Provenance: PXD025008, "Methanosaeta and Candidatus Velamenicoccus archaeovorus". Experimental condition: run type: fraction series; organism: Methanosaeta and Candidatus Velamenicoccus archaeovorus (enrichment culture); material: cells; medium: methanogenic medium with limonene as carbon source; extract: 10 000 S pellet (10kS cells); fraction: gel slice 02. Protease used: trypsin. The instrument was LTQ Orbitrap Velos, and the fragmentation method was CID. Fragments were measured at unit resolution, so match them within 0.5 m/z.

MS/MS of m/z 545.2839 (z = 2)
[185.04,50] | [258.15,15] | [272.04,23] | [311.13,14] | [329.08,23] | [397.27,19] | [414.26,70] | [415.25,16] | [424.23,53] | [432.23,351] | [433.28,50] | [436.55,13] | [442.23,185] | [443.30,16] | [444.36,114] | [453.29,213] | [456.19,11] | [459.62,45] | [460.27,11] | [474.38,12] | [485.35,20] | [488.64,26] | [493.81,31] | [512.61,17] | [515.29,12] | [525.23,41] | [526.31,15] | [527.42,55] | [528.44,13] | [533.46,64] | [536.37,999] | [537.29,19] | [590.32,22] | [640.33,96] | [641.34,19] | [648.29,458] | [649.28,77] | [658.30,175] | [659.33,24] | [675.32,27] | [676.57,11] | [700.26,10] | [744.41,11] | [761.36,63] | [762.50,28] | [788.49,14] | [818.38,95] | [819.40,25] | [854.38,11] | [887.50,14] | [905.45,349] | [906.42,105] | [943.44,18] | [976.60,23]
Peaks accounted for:
y4 432.23
y6 +TD 648.29
y7 +I 761.36
y8 +G 818.38
y9 +S 905.45
y9^2 453.29
y10 +A 976.60
y10^2 488.64
b2 +LA 185.04
b3 +S 272.04
b4 +G 329.08
b5 +I 442.23
b7 +TD 658.30
b10 +PGM 943.44
y9-H2O^2 444.36
b5-H2O 424.23
b6-H2O 525.23
b7-H2O 640.33
parent-H2O^2 536.37
y4+i 433.28
b5+i 443.30
b6-H2O+i 526.31
b7-H2O+i 641.34
y6+i 649.28
b7+i 659.33
y7+i 762.50
y8+i 819.40
y9+i 906.42
Assignment: LASGITDPGMK - confident
Modified residues: none
Elemental formula: C46H80N12O16S
Error: -0.3 ppm
Neutral mass: 1088.553 Da